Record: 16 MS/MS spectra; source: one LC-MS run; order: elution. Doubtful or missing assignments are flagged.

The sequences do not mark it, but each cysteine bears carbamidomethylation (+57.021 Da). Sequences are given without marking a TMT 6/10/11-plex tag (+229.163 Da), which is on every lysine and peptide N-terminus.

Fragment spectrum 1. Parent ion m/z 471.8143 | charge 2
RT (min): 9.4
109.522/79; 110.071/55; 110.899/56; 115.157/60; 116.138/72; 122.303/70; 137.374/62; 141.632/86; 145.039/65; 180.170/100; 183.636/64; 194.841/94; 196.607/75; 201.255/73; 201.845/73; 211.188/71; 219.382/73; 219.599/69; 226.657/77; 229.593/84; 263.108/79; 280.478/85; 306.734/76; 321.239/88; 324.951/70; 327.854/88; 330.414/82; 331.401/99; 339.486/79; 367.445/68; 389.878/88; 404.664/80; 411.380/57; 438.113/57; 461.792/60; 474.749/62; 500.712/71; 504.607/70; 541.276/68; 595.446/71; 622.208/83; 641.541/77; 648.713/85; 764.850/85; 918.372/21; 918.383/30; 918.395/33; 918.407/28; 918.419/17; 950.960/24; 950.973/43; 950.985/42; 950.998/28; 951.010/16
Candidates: not identified

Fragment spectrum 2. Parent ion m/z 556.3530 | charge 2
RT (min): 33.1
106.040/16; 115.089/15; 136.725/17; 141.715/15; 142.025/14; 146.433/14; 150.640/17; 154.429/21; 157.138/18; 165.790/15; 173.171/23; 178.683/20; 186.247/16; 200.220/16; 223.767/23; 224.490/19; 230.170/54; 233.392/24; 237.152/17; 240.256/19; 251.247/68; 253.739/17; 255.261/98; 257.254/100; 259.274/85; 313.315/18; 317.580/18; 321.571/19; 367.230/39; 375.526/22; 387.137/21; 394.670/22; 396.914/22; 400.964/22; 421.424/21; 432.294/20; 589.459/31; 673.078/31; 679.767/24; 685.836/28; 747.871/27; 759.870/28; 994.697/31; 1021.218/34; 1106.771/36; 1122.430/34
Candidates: unassigned

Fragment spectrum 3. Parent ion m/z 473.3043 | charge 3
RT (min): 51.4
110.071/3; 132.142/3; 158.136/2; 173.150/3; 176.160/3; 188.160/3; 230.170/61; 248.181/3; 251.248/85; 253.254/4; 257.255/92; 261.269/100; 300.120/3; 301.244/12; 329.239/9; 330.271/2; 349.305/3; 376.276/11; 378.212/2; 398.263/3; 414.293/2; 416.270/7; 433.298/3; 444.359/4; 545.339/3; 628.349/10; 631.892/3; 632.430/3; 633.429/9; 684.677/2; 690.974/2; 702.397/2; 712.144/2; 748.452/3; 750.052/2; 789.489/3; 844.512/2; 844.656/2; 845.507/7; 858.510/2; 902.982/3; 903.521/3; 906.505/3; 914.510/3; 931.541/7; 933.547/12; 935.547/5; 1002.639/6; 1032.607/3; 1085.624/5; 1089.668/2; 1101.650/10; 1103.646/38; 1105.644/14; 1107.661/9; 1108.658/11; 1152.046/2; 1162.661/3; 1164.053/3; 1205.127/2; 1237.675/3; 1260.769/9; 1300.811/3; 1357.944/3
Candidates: {"VSPDGKK": "weak"}
Fragment matches:
| m/z | ion |
|---|---|
| 230.170 | whole tag |
| 301.244 | a1 |
| 376.276 | y1 |
| 628.349 | b4 |
| 329.239 | b1 |
| 416.270 | b2 |
| 1002.639 | y5 |
| 545.339 | y6++ |
| 398.263 | b2-H2O |
| 1089.668 | y6 |

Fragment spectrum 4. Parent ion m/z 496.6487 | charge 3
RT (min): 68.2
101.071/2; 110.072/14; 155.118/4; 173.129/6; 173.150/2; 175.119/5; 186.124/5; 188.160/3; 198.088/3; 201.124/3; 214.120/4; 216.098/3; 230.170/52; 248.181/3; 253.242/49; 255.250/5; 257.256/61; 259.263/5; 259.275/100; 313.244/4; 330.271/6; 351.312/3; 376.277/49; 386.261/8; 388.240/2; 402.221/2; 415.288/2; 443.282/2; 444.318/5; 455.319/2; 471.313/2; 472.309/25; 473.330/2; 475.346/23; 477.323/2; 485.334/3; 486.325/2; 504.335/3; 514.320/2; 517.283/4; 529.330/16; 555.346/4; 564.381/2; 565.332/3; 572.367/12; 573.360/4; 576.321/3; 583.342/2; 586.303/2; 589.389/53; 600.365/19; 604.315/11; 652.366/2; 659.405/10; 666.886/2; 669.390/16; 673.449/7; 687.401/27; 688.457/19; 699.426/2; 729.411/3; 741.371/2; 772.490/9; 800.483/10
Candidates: no reliable match

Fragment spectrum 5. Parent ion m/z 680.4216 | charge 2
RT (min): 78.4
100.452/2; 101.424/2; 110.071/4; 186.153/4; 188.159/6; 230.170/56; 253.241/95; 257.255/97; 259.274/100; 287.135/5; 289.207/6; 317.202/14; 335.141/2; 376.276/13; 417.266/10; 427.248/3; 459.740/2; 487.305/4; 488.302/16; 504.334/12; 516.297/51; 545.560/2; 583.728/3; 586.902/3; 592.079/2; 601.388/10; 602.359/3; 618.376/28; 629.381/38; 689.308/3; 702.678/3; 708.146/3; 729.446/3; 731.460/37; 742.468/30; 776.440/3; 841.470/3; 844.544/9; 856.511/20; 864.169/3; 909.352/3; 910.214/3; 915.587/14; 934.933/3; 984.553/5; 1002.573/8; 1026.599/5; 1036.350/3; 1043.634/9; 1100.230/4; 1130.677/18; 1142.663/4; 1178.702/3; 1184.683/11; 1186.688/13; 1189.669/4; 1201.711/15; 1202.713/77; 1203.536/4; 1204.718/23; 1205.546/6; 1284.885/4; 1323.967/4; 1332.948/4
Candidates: {"SIQALNQK": "very weak", "SIQLANQK": "very weak"}
The order of two neighbouring residues is in doubt.
Fragment matches for the leading candidate:
| m/z | ion |
|---|---|
| 230.170 | whole tag |
| 629.381 | b4 |
| 731.460 | y4 |
| 742.468 | b5 |
| 618.376 | y3 |
| 856.511 | b6 |
| 317.202 | b1 |
| 376.276 | y1 |
| 504.334 | y2 |
| 601.388 | a4 |
| 1043.634 | y7 |
| 289.207 | a1 |
| 487.305 | y2-NH3 |

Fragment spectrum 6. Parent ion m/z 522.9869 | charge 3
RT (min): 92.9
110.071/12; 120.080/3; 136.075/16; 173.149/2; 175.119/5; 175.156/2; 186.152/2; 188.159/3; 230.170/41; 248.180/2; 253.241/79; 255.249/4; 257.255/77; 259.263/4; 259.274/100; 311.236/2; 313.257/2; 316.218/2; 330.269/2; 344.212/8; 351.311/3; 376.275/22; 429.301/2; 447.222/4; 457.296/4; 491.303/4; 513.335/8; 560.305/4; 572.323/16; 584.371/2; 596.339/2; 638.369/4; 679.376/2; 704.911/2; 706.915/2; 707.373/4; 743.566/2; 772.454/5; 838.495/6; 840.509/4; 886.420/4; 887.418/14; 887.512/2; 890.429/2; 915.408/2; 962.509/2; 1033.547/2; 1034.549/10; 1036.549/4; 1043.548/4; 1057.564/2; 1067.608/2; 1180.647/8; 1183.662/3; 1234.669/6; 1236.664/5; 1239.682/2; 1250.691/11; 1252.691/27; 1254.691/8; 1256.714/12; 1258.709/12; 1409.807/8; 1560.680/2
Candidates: {"NLDKFDK": "strong"}
Calculated monoisotopic mass: 1565.9386 Da | Share of listed intensity explained: 17% | Taxon: Mytilus galloprovincialis
Fragment matches:
| m/z | ion |
|---|---|
| 230.170 | whole tag |
| 376.275 | y1 |
| 572.323 | b3 |
| 344.212 | b1 |
| 491.303 | y2 |
| 457.296 | b2 |
| 638.369 | y3 |
| 120.080 | Imm-F |
| 316.218 | a1 |
| 429.301 | a2 |
| 596.339 | b6++ |

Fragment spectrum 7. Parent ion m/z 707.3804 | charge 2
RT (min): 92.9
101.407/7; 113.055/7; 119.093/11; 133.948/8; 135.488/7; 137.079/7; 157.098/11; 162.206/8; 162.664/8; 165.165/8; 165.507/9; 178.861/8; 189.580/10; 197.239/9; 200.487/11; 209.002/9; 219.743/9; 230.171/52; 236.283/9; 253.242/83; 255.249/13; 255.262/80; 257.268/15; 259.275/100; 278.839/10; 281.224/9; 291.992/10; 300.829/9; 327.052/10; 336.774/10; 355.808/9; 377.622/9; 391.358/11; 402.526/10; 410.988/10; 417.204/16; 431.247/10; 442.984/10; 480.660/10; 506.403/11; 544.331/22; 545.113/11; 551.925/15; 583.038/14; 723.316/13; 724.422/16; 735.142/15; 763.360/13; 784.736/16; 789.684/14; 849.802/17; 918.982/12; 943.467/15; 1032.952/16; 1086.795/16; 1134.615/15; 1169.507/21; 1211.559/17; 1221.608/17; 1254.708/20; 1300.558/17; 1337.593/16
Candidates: none found

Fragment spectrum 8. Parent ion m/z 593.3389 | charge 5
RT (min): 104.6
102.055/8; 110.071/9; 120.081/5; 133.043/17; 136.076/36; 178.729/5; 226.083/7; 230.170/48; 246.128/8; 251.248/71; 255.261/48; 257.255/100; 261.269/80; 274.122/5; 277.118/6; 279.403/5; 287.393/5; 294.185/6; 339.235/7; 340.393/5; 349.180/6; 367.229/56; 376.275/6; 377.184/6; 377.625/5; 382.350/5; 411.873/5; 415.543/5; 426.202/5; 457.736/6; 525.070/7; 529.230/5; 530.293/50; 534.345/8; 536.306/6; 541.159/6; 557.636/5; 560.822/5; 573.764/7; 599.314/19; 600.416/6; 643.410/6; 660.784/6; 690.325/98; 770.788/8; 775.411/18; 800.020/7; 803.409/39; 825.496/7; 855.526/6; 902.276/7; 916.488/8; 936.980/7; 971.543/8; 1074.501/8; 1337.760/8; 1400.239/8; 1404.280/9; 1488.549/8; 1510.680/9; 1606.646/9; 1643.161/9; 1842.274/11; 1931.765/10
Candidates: {"HYCIIENPVLKDKECK": "moderate"}
Fragment matches:
| m/z | ion |
|---|---|
| 690.325 | b3 |
| 367.229 | b1 |
| 530.293 | b2 |
| 230.170 | whole tag |
| 803.409 | b4 |
| 136.076 | Imm-Y |
| 775.411 | a4 |
| 133.043 | Imm-C(cam) |
| 110.071 | Imm-H |
| 102.055 | Imm-E |
| 916.488 | b5 |
| 339.235 | a1 |
| 536.306 | y2 |
| 376.275 | y1 |

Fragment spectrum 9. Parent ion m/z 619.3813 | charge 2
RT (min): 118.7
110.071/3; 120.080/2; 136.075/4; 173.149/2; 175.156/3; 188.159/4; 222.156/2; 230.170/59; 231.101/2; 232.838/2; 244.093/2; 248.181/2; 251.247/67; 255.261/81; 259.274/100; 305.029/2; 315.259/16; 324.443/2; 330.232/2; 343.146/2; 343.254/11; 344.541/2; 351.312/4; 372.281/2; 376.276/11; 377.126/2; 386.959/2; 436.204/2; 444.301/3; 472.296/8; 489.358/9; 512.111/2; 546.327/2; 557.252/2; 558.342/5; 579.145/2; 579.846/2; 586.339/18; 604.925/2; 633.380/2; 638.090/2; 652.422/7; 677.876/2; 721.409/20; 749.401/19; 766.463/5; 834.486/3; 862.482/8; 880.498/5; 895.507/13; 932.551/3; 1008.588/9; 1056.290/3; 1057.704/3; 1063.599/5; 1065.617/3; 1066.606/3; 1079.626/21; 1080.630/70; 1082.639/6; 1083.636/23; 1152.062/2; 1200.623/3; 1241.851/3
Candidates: not identified

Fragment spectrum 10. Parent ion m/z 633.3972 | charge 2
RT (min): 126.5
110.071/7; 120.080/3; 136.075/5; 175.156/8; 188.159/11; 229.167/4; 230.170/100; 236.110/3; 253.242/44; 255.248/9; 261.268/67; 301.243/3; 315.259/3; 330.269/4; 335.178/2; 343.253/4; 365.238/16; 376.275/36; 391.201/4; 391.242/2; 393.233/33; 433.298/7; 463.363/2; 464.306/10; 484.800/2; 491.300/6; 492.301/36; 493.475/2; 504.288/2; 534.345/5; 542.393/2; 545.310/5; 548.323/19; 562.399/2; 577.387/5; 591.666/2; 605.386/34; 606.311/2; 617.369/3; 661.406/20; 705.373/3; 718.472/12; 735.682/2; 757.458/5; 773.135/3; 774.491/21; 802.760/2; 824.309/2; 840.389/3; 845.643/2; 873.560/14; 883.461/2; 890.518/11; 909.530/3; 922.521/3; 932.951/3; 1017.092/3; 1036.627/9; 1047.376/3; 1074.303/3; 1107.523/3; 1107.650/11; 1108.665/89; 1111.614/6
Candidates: {"YVLIDGK": "weak", "VYLIDGK": "very weak", "VYILDGK": "very weak"}
Fragment matches for the leading candidate:
| m/z | ion |
|---|---|
| 230.170 | whole tag |
| 376.275 | y1 |
| 492.301 | b2 |
| 605.386 | b3 |
| 393.233 | b1 |
| 774.491 | y5 |
| 661.406 | y4 |
| 548.323 | y3 |
| 365.238 | a1 |
| 873.560 | y6 |
| 718.472 | b4 |
| 890.518 | b6 |
| 464.306 | a2 |
| 433.298 | y2 |
| 577.387 | a3 |
| 757.458 | y5-NH3 |
| 136.075 | Imm-Y |

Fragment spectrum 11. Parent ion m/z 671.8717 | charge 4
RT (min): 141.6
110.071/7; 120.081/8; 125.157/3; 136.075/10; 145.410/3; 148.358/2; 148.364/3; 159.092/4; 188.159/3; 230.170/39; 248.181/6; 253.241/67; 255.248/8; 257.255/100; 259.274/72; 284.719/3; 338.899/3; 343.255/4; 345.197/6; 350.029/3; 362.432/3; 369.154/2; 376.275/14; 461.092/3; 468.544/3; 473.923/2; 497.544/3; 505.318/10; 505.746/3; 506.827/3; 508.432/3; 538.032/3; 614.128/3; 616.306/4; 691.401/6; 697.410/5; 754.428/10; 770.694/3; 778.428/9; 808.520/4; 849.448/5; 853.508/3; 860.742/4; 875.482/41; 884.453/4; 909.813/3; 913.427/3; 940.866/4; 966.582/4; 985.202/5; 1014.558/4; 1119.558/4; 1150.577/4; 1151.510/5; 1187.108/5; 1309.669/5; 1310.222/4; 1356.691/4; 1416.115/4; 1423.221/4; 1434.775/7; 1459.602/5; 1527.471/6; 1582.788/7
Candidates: {"DGGKEGLFEYVRPSWEK": "strong"}
Calculated monoisotopic mass: 2683.4578 Da | Share of listed intensity explained: 26% | Taxon: Mytilus galloprovincialis
Fragment matches:
| m/z | ion |
|---|---|
| 875.482 | y5 |
| 230.170 | whole tag |
| 376.275 | y1 |
| 136.075 | Imm-Y |
| 505.318 | y2 |
| 778.428 | y4 |
| 120.081 | Imm-F |
| 691.401 | y3 |
| 345.197 | b1 |
| 159.092 | Imm-W |
| 1014.558 | y6-NH3 |

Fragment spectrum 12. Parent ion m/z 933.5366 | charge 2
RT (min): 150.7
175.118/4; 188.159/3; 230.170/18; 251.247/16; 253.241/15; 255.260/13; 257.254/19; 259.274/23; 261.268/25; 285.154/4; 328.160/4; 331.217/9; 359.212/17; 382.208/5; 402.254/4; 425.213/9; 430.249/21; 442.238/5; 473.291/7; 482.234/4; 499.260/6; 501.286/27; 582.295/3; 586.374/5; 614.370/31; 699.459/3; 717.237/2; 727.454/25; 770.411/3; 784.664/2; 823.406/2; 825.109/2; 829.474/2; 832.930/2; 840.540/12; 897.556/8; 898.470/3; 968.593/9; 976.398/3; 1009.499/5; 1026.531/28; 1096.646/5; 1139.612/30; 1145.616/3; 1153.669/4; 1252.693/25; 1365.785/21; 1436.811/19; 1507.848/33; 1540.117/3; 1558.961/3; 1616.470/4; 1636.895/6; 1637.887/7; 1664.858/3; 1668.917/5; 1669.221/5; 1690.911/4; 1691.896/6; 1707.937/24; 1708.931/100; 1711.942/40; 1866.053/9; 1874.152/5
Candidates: none found

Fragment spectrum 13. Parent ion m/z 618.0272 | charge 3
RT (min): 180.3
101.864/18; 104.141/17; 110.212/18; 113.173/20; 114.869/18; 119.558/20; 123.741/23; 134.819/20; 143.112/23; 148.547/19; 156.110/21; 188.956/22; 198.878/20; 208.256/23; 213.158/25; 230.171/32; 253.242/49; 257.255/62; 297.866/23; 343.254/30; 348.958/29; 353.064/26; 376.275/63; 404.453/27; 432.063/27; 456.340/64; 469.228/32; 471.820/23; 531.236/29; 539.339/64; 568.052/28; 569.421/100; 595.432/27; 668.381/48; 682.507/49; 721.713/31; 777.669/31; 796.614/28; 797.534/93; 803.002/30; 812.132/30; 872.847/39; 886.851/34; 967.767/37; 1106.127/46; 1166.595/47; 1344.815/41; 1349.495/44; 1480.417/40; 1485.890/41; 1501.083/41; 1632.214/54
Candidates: {"ILLLDCNLEYK": "very strong"}
Calculated monoisotopic mass: 1851.0582 Da | Share of listed intensity explained: 29% | Taxon: Mytilus galloprovincialis
Fragment matches:
| m/z | ion |
|---|---|
| 569.421 | b3 |
| 797.534 | b5 |
| 539.339 | y2 |
| 456.340 | b2 |
| 376.275 | y1 |
| 682.507 | b4 |
| 668.381 | y3 |
| 230.171 | whole tag |
| 343.254 | b1 |

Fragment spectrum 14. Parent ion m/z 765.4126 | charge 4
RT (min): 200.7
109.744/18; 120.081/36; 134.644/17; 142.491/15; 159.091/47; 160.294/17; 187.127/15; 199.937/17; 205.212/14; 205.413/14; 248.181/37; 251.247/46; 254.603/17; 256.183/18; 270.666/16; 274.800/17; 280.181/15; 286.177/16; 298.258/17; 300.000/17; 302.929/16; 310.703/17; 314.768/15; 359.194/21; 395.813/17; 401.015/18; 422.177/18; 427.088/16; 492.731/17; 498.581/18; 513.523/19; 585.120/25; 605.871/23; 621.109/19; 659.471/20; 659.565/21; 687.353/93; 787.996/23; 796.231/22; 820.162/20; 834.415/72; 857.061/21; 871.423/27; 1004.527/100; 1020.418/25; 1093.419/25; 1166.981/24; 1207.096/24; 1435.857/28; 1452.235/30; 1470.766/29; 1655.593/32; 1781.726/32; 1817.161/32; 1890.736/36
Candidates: unassigned

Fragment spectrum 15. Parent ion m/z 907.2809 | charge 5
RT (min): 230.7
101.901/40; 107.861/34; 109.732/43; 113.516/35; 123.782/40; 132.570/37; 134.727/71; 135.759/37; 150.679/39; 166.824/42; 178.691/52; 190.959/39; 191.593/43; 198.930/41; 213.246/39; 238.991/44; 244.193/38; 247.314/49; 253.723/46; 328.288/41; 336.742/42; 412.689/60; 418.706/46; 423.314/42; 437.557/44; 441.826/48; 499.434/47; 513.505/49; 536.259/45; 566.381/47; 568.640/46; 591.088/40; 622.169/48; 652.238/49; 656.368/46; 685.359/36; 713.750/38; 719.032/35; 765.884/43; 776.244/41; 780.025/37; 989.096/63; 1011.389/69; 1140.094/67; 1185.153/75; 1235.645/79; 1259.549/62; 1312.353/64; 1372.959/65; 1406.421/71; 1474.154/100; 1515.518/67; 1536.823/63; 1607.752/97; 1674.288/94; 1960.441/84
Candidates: no peptide assigned

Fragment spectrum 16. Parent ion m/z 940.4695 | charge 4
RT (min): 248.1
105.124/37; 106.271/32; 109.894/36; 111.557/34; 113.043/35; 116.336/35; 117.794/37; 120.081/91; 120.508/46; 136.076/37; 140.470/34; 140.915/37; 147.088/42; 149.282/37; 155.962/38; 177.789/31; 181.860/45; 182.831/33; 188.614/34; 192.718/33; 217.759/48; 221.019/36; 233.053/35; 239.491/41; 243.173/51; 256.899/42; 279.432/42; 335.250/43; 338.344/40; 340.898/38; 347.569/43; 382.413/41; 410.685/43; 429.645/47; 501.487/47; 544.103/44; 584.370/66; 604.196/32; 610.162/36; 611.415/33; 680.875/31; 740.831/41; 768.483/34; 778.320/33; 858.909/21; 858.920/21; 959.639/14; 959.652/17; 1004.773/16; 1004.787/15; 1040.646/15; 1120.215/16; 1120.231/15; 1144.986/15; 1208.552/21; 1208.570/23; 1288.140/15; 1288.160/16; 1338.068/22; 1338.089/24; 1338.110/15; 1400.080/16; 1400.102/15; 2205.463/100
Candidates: unidentified

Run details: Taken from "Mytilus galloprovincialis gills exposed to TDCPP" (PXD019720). Sample origin: Mytilus galloprovincialis. The sample: run type: fraction series; material: gills; mixed conditions: control, solvent control (acetone) and TDCPP 10 µg/L at 7 and 28 days; extract: high pH reversed-phase peptide fraction; fraction: fraction 6. The sample was digested using trypsin. The instrument in this experiment was LTQ Orbitrap Elite.